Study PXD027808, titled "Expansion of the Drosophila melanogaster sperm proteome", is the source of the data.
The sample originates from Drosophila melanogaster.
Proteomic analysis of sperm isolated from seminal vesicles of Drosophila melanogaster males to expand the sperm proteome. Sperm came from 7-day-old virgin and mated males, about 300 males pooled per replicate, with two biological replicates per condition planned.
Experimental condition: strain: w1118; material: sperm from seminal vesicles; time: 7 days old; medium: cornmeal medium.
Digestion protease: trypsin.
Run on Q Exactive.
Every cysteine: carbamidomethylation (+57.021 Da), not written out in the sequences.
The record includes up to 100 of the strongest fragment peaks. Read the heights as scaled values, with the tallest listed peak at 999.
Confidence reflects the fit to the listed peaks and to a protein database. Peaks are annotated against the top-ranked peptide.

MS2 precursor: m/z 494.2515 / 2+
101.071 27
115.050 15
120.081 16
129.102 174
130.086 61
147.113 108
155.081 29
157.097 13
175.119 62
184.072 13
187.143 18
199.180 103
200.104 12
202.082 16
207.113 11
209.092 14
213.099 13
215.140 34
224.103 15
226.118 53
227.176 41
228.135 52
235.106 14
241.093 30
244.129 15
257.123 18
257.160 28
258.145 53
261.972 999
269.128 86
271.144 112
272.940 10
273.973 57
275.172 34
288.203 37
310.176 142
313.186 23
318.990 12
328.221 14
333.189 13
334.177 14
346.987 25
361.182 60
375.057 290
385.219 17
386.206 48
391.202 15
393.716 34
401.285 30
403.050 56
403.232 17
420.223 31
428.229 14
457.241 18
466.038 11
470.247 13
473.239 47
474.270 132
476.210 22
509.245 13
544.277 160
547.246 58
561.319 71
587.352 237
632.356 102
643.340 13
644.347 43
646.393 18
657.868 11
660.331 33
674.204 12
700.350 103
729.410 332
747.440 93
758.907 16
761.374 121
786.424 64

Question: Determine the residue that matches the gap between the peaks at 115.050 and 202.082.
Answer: The gap comes to 87.032. The residue that fits is serine (S), residue mass 87.032.

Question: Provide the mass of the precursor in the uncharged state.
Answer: 986.488 Da; that is (m/z − 1.00728) times 2.

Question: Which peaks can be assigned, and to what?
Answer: {"729.410": "y6", "632.356": "y5", "561.319": "y4", "786.424": "y7", "175.119": "y1", "288.203": "y2", "393.716": "y7(2+)", "401.285": "y3", "241.093": "b4-H2O", "202.082": "b3", "115.050": "b2", "428.229": "y8-H2O(2+)", "184.072": "b3-H2O"}

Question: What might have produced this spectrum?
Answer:
1. GGSGPACLLR	0.90